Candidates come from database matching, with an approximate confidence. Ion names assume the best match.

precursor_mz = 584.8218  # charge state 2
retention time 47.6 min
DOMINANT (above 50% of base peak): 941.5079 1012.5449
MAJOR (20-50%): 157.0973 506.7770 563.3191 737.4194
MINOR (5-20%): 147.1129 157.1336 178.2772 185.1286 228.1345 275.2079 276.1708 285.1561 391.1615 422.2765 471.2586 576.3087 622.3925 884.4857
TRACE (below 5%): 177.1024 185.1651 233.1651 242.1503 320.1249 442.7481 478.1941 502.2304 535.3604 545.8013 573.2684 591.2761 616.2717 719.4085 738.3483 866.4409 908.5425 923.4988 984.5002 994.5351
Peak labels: 147.1129 (y(1)) | 157.0973 (b(1)) | 228.1345 (b(2)) | 275.2079 (y(2)) | 276.1708 (internal-FK) | 285.1561 (b(3)) | 320.1249 (internal-GFD) | 391.1615 (internal-AGFD) | 422.2765 (y(3)) | 442.7481 (y(7)++) | 471.2586 (y(8)++) | 506.7770 (y(9)++) | 535.3604 (y(4)) | 576.3087 (precursor-NH3++) | 616.2717 (b(6)-H2O) | 622.3925 (y(5)) | 719.4085 (y(6)-H2O) | 737.4194 (y(6)) | 884.4857 (y(7)) | 923.4988 (y(8)-H2O) | 941.5079 (y(8)) | 994.5351 (y(9)-H2O) | 1012.5449 (y(9))
Candidate: (carb)-IAGFDSIFKK - 75% or another sequence or form - 25%
Observed mass: 1167.629 Da

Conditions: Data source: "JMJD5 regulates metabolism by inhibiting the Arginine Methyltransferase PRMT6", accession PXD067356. The study covers Homo sapiens and Mus musculus. Experimental condition: genotype: JMJD5 wild type. The digestion used trypsin. Fragmentation by HCD; spectra measured on Orbitrap Fusion Lumos.